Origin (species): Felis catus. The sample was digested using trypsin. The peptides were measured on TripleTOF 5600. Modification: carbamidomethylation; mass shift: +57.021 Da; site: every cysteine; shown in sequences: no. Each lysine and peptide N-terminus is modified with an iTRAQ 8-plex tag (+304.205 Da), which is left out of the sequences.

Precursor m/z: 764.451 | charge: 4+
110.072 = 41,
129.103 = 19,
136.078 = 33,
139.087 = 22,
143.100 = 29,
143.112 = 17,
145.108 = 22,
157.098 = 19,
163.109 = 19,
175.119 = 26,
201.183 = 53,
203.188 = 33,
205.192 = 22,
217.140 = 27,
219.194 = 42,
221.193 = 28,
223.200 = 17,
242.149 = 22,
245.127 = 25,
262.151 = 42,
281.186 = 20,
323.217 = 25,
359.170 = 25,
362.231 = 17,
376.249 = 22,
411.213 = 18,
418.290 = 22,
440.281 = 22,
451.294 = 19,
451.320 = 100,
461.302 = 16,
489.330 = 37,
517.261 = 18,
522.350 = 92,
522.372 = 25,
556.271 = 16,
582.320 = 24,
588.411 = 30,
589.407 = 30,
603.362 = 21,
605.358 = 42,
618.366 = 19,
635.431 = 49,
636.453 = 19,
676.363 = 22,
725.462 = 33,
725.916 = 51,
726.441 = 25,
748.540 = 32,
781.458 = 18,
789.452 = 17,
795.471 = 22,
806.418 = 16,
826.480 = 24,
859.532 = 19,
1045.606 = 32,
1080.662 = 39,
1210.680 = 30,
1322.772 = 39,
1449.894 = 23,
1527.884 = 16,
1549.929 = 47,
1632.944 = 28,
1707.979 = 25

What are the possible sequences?
  AIVHAVGQELQVTGPFNLQLIAK: firm, 99%

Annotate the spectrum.
110.072: imm(H), 359.170: int(PFN), 376.249: b1, 451.320: y1, 489.330: b2, 522.350: y2, 588.411: b3, 605.358: b9 2+, 635.431: y3, 725.462: b4, 725.916: b11 2+, 1080.662: b8, 1210.680: b20 2+, 1322.772: b10, 1549.929: b12, 1632.944: b13-H2O, 1707.979: b14

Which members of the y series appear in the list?
y1, y2 and y3.

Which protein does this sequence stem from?
Dihydroorotase (CAD, A0ABI7X9Q7), residues 1184 to 1206.

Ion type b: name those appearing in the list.
b1, b2, b3, b4, b8, b9, b10, b11, b12, b14 and b20.